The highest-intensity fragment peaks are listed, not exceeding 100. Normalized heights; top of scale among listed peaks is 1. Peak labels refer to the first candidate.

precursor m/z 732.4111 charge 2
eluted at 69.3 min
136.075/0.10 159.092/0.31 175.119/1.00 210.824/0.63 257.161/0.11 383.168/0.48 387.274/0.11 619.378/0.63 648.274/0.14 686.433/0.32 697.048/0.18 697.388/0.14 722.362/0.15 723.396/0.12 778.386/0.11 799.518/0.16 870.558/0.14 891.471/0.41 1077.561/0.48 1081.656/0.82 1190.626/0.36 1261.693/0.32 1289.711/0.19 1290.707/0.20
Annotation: 175.12 = y1, 387.27 = y3, 686.43 = y5, 799.52 = y6, 870.56 = y7, 1081.66 = y9, 619.38 = y10++, 383.17 = b3, 778.39 = b7, 891.47 = b8, 1077.56 = b9, 1190.63 = b10, 1289.71 = b11, 257.16 = y2-NH3, 648.27 = b6-NH3, 723.40 = p-H2O++, 159.09 = Imm-W, 1290.71 = b11 iso1
Possible sequences: {"[Gln->pyro-Glu]-QDRPNAILWLVR": 0.99}
Elemental formula: C67H106N20O17
Precursor mass error: +2.2 ppm
Cleavages seen: 9 of 11
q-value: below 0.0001
Observed mass: 1462.808 Da

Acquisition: The sample under study is from Brucella abortus. Experimental condition: strain: 104-M; material: cells. For digestion, trypsin was used. Run on Q Exactive.